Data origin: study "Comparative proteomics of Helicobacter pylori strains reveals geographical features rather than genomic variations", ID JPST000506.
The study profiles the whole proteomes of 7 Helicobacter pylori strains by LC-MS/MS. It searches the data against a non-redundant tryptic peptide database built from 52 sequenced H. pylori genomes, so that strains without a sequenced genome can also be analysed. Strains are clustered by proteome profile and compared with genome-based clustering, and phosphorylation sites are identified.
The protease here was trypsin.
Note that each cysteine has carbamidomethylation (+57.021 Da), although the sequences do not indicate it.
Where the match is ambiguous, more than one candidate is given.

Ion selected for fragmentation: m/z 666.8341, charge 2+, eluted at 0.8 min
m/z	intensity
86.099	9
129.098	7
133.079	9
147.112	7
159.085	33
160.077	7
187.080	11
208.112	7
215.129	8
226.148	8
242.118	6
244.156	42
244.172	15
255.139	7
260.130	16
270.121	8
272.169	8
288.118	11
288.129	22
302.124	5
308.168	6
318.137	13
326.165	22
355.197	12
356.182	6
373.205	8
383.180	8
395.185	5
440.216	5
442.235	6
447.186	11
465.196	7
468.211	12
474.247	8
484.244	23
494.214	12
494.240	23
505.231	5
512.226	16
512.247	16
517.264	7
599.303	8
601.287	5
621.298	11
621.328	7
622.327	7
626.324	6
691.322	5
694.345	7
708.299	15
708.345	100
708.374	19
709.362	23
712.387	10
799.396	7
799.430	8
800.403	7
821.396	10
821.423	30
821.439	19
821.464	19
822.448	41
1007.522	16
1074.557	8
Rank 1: [Gln->pyro-Glu]-QITWISFTEPK
Confidence: 99%
Elemental formula: C64H93N13O18 | Precursor error: -16.9 ppm | Matched intensity: 30% | Backbone bonds with an ion: 7 of 10 | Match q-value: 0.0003 | Observed mass: 1331.654 Da | Residues whose order the peaks leave open: Q1-T3, E9-P10
Interpreted peaks: 147.112: y1+, 326.165: b3+, 355.197: y3-H2O+, 356.182: y3-NH3+, 373.205: y3+, 465.196: SFTE internal, 474.247: y4+, 494.240: b4-H2O+, 512.247: b4+, 621.328: y5+, 691.322: y6-NH3+, 694.345: b6-H2O+, 708.345: y6+, 821.439: y7+, 1007.522: y8+